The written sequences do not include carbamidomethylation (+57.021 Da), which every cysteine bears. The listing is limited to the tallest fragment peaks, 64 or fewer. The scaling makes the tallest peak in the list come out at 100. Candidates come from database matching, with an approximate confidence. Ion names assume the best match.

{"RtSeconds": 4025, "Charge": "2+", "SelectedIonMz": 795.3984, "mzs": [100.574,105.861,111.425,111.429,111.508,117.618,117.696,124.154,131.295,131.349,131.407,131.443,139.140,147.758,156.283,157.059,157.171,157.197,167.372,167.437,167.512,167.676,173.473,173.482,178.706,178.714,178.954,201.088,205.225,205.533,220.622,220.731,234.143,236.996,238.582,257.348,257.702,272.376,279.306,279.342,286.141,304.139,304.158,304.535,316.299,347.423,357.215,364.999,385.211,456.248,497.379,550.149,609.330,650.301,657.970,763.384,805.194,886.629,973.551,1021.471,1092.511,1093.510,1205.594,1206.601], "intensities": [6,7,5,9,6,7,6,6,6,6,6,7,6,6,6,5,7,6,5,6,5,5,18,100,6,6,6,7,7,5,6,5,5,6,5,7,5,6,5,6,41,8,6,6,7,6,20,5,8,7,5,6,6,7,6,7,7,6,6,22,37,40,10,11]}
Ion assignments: 286.141 is b3, 1093.510 is y10 13C, 1092.511 is y10, 1021.471 is y9, 357.215 is a4, 1206.601 is y11 13C, 1205.594 is y11, 385.211 is b4, 763.384 is y7, 650.301 is y6
First choice: IGDVLAEELSTDEAK (prob. 90%)
Modified residues: none
Monoisotopic mass: 1588.7832 Da
Matched intensity: 32%
Bond coverage: 6 of 14
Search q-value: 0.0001
Neutral mass: 1588.782 Da
Stretches of unproven order: I1-D3, S10-K15

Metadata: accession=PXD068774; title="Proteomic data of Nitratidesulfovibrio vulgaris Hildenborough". Sample source (organism): Nitratidesulfovibrio vulgaris str. Hildenborough. Sample details: strain: Hildenborough DSM 644; material: whole cell pellet; treatment: no sulfamethoxazole; dose: 0 µM; medium: hydrogen, acetate, sulfate; time: day 31, late stationary phase; extract: tryptic digest of crude extract. The sample was digested using trypsin. Mass spectrometer Orbitrap Fusion, fragmentation HCD.